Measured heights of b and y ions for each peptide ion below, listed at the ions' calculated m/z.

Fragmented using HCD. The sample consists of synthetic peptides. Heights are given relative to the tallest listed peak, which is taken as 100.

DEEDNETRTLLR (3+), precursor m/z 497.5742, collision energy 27
175.119(2) y1
245.077(15) b2
288.203(2) y2
329.722(1) y5(2+)
374.119(1) b3
380.245(8) y6(2+)
401.287(1) y3
444.767(4) y7(2+)
501.788(16) y8(2+)
559.302(37) y9(2+)
623.823(100) y10(2+)
688.344(3) y11(2+)

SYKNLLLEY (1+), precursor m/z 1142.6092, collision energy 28
251.103(2) b2
311.124(1) y2
379.198(11) b3
424.208(4) y3
493.241(35) b4
537.292(2) y4
606.325(76) b5
650.376(2) y5
719.409(100) b6
764.419(2) y6
832.493(84) b7
892.514(15) y7
961.535(62) b8

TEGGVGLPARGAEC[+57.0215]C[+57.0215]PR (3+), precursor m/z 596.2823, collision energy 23
175.119(1) y1
231.098(31) b2
288.119(3) b3
345.140(4) b4
444.209(7) b5
587.266(24) y10(2+)
614.314(2) b7
643.808(5) y11(2+)
672.319(56) y12(2+)
721.853(7) y13(2+)
750.364(9) y14(2+)
778.875(100) y15(2+)
843.396(3) y16(2+)

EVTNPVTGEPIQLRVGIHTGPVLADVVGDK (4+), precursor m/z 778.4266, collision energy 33
147.113(22) y1
229.118(67) b2
262.140(13) y2
319.161(41) y3
330.166(28) b3
418.230(29) y4
444.209(16) b4
506.787(15) y10(2+)
517.298(35) y5
541.262(5) b5
578.328(3) y17(3+)
585.822(4) y12(2+)
632.325(13) y6
640.330(5) b6
654.351(20) y13(2+)
703.362(28) y7
728.755(61) y21(3+)
739.404(4) y15(2+)
771.769(5) y22(3+)
790.776(41) y23(3+)
816.446(28) y8
817.449(10) b15(2+)
824.459(79) y24(3+)
857.482(24) y25(3+)
866.989(6) y17(2+)
889.832(100) y26(3+)
915.515(9) y9
923.531(12) y18(2+)
950.522(3) b28(3+)
987.560(15) y19(2+)
1012.567(27) y10
1044.102(8) y20(2+)
1069.589(38) y11
1092.629(93) y21(2+)
1157.150(8) y22(2+)
1170.636(28) y12
1185.661(28) y23(2+)
1236.184(53) y24(2+)
1285.719(9) y25(2+)
1307.695(6) y13

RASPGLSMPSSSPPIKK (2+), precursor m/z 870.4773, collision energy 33
147.113(10) y1
275.208(35) y2
315.178(9) b3
400.708(2) b8(2+)
449.234(2) b9(2+)
469.252(2) b5
485.345(9) y4
492.750(3) b10(2+)
579.782(3) b12(2+)
582.397(74) y5
628.309(6) b13(2+)
669.368(8) b7
676.835(11) b14(2+)
733.377(3) b15(2+)
756.461(3) y7
797.424(4) b16(2+)
800.408(49) b8
940.546(15) y9
984.493(6) b10
1071.525(11) b11
1158.557(100) b12
1425.777(2) y14
1465.747(31) b15
1593.842(4) b16

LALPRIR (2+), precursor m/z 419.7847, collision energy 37
175.119(70) y1
185.128(100) b2
271.182(53) y4(2+)
288.203(15) y2
298.213(2) b3
327.724(34) y5(2+)
363.243(31) y6(2+)
444.304(3) y3
541.357(66) y4
551.366(23) b5
654.441(17) y5
664.450(3) b6
725.478(26) y6